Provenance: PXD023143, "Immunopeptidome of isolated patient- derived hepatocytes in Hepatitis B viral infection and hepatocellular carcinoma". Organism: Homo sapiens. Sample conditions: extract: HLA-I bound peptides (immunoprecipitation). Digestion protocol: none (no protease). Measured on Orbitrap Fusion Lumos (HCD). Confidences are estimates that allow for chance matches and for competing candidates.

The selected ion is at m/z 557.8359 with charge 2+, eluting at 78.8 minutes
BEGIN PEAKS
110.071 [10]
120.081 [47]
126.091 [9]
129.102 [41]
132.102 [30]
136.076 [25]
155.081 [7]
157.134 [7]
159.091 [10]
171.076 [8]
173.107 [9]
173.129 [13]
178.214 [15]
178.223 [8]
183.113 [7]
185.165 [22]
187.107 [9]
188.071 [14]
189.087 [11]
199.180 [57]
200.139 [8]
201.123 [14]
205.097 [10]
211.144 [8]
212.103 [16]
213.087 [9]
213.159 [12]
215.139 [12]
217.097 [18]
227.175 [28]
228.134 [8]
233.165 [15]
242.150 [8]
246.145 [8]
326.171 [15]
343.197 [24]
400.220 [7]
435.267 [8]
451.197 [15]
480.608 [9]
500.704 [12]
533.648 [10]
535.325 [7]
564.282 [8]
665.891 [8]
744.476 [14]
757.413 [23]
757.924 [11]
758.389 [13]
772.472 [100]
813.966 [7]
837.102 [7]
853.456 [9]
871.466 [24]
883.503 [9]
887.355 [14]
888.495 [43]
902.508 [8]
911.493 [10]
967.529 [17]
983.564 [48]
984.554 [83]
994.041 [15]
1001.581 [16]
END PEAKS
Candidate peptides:
1) LLLRFEPNL (prob. 98%)
Modifications: none
Molecular formula: C53H87N13O13
Calculated monoisotopic mass: 1113.6546 Da
Mass error: +2.3 ppm
Explained intensity: 52%
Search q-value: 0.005
What each peak is:
120.081  imm F
132.102  y1
199.180  a2
212.103  int(PN)
227.175  b2
228.134  y2-H2O
246.145  y2
326.171  y3-NH3
343.197  y3
435.267  b7 2+
744.476  a6
758.389  y6-NH3
772.472  b6
871.466  y7-NH3
888.495  y7
983.564  b8
984.554  y8-NH3
1001.581  y8